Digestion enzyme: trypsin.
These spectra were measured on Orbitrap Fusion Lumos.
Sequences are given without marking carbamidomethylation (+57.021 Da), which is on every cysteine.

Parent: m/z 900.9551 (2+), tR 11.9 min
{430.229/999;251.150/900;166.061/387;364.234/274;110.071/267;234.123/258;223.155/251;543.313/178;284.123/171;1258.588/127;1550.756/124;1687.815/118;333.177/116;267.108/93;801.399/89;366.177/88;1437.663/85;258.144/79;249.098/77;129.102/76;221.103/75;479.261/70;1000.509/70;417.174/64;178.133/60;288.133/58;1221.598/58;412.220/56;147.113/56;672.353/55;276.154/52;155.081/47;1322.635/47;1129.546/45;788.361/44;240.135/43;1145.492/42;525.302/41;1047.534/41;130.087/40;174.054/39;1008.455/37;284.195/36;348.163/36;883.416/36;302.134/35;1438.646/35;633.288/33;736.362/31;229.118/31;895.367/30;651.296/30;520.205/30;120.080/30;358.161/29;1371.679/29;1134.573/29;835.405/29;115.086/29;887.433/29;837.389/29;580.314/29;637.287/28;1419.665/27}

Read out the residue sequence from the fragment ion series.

With a charge of 2+, the precursor at m/z 900.9551 amounts to 1799.896 Da as a neutral molecule.

From the C-terminus, the y series, with water plus one proton (19.018) as its origin:
y1 147.113: +128.095 = K
y2 276.154: +129.041 = E
y3 333.177: +57.023 = G
y4 430.229: +97.052 = P
y5 543.313: +113.084 = L/I
y6 672.353: +129.040 = E
y7 801.399: +129.046 = E
y9 1047.534: +246.135 = maybe F + V; order not shown
y10 1134.573: +87.039 = S
y11 1221.598: +87.025 = S
y12 1322.635: +101.037 = T
y13 1437.663: +115.028 = D
y14 1550.756: +113.093 = L/I
y15 1687.815: +137.059 = H
The last y ion falls 113.09 short of MH+, which corresponds to L/I

b series read N-terminus first; origin at a proton (1.007):
b2 251.150: +250.143 = maybe H + L/I; order not shown
b3 364.234: +113.084 = L/I
b4 479.261: +115.027 = D
b5 580.314: +101.053 = T
b? 1000.509: +420.195 = an unresolved gap
b? 1129.546: +129.037 = E
b? 1258.588: +129.042 = E
b? 1371.679: +113.091 = L/I

Putting the steps together: LHLDTSS<gap 246.135>EELPGEK. This is not a full sequence. Read L as L or I.

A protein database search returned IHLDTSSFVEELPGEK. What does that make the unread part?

FV accounts for the 246.135 gap (calc. 246.137).
The peptide's calculated mass is 1799.894 Da.

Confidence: 99%
Identified fragments: 147.113 = y1, 276.154 = y2, 333.177 = y3, 430.229 = y4, 543.313 = y5, 672.353 = y6, 801.399 = y7, 1047.534 = y9, 1134.573 = y10, 1221.598 = y11, 1322.635 = y12, 1437.663 = y13, 1550.756 = y14, 1687.815 = y15, 251.150 = b2, 364.234 = b3, 479.261 = b4, 580.314 = b5, 1000.509 = b9, 1129.546 = b10, 1258.588 = b11, 1371.679 = b12, 129.102 = y1-H2O, 130.087 = y1-NH3, 258.144 = y2-H2O, 412.220 = y4-H2O, 525.302 = y5-H2O, 1419.665 = y13-H2O, 835.405 = y15-H2O 2+, 736.362 = b7-H2O, 223.155 = a2, 155.081 = internal PG, 229.118 = internal LD, 284.123 = internal PGE, 358.161 = internal VEE, 366.177 = internal HLD, 110.071 = immonium H, 120.080 = immonium F